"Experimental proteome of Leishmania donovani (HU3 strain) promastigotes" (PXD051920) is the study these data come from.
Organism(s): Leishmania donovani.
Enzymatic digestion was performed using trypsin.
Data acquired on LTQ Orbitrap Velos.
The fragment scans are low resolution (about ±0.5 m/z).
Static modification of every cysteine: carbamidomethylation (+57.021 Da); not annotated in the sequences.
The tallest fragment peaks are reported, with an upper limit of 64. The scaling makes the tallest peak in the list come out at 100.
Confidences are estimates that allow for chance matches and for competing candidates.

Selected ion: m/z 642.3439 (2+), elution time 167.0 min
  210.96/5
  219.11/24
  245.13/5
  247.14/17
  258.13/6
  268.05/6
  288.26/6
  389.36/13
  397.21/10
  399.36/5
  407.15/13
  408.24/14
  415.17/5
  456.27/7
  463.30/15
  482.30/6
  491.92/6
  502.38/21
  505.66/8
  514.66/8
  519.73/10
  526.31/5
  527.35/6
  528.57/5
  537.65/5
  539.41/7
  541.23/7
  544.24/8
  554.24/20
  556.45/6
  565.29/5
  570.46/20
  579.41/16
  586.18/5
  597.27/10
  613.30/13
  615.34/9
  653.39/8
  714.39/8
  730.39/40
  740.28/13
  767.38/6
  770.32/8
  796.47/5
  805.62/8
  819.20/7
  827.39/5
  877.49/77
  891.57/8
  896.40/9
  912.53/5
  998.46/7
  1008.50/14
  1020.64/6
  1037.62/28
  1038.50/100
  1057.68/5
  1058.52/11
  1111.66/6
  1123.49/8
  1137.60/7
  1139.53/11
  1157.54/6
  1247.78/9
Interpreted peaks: 877.49 = y7; 730.39 = y6; 1037.62 = y8; 219.11 = a2; 502.38 = y4; 554.24 = b4; 247.14 = b2; 1008.50 = b8; 613.30 = y5-H2O; 389.36 = y3; 407.15 = b3; 519.73 = y8++; 653.39 = b5; 1137.60 = b9; 258.13 = y2-H2O; 526.31 = a4
Best match: FVCFVELLEK, 99%
Mods: only the fixed ones
Formula: C61H94N12O16S
Theoretical neutral mass: 1282.6631 Da
Matched intensity: 40%
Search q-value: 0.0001
From protein: Small glutamine-rich tetratricopeptide repeat protein, putative (CGC20_6465, A0A3S7X3N8)
Residues: 85-94
Residues the ladder does not order: F1-V2